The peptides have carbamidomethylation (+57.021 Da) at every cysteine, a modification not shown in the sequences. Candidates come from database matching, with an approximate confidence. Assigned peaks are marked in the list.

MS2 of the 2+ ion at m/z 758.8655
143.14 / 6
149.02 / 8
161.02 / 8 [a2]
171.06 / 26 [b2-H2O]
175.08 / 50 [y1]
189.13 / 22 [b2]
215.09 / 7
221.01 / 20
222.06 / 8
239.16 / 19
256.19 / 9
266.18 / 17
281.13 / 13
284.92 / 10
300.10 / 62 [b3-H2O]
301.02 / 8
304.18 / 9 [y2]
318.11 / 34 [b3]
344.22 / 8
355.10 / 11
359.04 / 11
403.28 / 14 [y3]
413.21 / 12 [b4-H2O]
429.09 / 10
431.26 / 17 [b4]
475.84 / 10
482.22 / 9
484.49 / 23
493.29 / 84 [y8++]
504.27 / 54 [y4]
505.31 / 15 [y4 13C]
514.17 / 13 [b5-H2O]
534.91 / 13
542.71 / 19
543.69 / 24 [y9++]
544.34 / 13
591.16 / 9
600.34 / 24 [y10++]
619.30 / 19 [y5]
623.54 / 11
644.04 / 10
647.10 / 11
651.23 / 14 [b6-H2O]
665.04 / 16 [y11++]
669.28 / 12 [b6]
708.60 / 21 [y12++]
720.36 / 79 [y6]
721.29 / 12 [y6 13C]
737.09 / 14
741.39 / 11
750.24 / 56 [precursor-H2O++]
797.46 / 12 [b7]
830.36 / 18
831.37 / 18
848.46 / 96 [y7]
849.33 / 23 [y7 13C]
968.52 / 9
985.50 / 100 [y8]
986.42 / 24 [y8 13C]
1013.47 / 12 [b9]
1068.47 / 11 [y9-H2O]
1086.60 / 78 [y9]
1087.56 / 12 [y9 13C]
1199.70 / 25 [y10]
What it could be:
1. TSELTHQTDTVER, confident, 99%
Elemental formula: C61H101N19O26 | Error: -0.0 ppm | Intensity explained: 75% | Bonds covered: 12 of 12 | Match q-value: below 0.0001 | Source protein: Phosphoribosylformylglycinamidine synthase subunit PurL (purL, I7GEW9) | Organism: Mycolicibacterium smegmatis | Observed mass: 1515.716 Da

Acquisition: Sample: Mycolicibacterium smegmatis. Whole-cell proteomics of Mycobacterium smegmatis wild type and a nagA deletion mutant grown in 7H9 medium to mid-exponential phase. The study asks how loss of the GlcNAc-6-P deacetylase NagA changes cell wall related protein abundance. Conditions of this sample: material: whole cells; medium: Middlebrook 7H9; time: mid-exponential phase (OD600 0.8); genotype: nagA deletion mutant. Digestion of the proteins employed trypsin. Acquisition was done on Orbitrap Fusion. Low-resolution MS/MS; allow 0.5 m/z on fragment masses.